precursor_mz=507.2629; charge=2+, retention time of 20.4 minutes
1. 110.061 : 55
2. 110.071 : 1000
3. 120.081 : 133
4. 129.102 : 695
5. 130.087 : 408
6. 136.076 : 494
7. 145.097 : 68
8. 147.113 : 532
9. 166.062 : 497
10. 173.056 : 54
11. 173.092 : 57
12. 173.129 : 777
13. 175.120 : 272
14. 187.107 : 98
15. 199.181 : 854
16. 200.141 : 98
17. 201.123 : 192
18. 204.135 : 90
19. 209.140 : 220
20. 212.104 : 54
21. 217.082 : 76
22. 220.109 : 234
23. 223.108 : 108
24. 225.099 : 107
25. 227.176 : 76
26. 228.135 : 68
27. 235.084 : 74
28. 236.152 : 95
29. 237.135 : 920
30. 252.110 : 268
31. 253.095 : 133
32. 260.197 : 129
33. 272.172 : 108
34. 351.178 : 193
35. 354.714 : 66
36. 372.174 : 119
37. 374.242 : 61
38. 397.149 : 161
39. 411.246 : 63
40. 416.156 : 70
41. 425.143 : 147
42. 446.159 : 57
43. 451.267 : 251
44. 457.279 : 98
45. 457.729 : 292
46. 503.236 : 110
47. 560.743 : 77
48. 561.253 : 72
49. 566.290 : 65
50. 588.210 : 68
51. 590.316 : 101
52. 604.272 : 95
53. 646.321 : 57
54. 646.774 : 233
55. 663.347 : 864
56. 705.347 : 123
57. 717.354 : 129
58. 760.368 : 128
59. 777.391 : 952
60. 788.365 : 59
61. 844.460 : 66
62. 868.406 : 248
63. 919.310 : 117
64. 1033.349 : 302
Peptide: VHNPDIYR
How sure: almost certain, 99%
Elemental formula: C45H68N14O13 | Precursor mass error: +2.2 ppm | Share of listed intensity explained: 39% | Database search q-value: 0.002
Annotated peaks: 110.071 Imm-H | 777.391 y6 | 237.135 b2 | 663.347 y5 | 136.076 Imm-Y | 457.729 y7^2 | 175.120 y1 | 451.267 y3 | 209.140 a2 | 351.178 b3 | 760.368 y6-NH3 | 566.290 y4 | 646.321 y5-NH3

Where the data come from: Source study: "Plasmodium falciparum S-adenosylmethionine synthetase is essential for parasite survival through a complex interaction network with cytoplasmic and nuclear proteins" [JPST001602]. The sample: organism: Plasmodium falciparum; strain: NF54; extract: streptavidin pull-down of biotinylated proteins; method: nanoLC-MS/MS Orbitrap Exploris 480 DDA positive mode. The proteins had been digested by trypsin. Note that fragmentation was by HCD.